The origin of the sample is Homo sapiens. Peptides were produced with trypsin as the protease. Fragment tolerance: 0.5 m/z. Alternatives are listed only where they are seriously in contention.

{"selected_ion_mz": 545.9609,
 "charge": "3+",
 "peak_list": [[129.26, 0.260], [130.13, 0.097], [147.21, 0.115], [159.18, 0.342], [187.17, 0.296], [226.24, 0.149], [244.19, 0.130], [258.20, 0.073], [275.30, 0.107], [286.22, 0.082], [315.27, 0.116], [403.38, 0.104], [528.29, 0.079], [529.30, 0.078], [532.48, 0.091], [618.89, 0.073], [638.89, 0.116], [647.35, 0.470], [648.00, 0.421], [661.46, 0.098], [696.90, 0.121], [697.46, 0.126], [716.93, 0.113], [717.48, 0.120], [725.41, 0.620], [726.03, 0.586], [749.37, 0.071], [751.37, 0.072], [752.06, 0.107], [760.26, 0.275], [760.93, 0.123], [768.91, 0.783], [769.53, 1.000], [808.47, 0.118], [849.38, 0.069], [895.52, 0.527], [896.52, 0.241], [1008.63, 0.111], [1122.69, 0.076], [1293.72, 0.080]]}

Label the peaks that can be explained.
y14^2+ 768.91, y13^2+ 725.41, y7 895.52, y11^2+ 647.35, a2 159.18, b2 187.17, y7 iso1 896.52, b3-H2O 226.24, b3 244.19, y12^2+ 696.90, y6 808.47, y1 147.21, y8 1008.63, y2 275.30, y3 403.38, y5 661.46, y4 532.48, y11 1293.72, y9 1122.69, y2-NH3 258.20, y10^2+ 618.89

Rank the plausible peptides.
VSGVGNNISFEEKKK
Confidence: near certain, 99%

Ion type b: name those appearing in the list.
b2 and b3.